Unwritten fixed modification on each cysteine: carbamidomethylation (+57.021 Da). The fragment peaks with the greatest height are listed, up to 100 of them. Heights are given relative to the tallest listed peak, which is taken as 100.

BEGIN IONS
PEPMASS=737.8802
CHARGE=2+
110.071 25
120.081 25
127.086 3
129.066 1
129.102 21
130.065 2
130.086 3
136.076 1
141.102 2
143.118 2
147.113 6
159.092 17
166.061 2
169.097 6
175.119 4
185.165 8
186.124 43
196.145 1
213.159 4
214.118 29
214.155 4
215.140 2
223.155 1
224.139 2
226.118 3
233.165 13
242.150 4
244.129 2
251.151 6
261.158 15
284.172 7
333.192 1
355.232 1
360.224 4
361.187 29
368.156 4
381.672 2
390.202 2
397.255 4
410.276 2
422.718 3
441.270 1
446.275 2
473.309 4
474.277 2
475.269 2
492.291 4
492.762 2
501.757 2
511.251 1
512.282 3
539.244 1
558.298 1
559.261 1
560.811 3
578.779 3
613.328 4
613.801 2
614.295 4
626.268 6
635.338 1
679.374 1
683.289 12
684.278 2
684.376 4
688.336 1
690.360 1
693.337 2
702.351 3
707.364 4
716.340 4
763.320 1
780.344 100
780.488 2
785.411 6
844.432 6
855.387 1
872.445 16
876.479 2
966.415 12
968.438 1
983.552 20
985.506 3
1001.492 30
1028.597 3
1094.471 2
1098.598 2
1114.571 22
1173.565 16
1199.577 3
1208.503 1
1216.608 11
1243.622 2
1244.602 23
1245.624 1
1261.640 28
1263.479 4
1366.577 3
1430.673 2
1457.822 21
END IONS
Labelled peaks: 147.113 is y1 +K; 284.172 is y2 +H; 397.255 is y3 +L; 512.282 is y4 +D; 613.328 is y5 +T; 785.411 is y7 +TA; 872.445 is y8 +S; 1001.492 is y9 +E; 1114.571 is y10 +I; 1261.640 is y11 +F; 214.118 is b2 +NV; 361.187 is b3 +F; 129.102 is y1-H2O; 130.086 is y1-NH3; 1243.622 is y11-H2O; 1244.602 is y11-NH3; 1173.565 is b11-H2O; 186.124 is a2; 333.192 is a3; 223.155 is internal-LH-CO; 233.165 is internal-FI-CO; 251.151 is internal-LH; 261.158 is internal-FI; 390.202 is internal-FIE; 110.071 is H immonium; 120.081 is F immonium
Proposed peptide: NVFIESTATDLHK
Chance of being right: 0.99
Lower-ranked matches: -
Mods: none
Explained intensity: 51%
Backbone bonds with an ion: 10 of 12
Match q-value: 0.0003
Protein: Phenylalanine--tRNA ligase beta subunit (NEMVEDRAFT_v1g188942, A7SEN4)
Position in protein: 243-255
Protein's organism: Nematostella vectensis
Order taken from the database: N1-V2, T7-A8

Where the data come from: The sample was taken from Nematostella vectensis. Peptides were generated by digestion with trypsin. The data come from Q Exactive. Charge deconvolution was applied to those fragments whose charge was readable.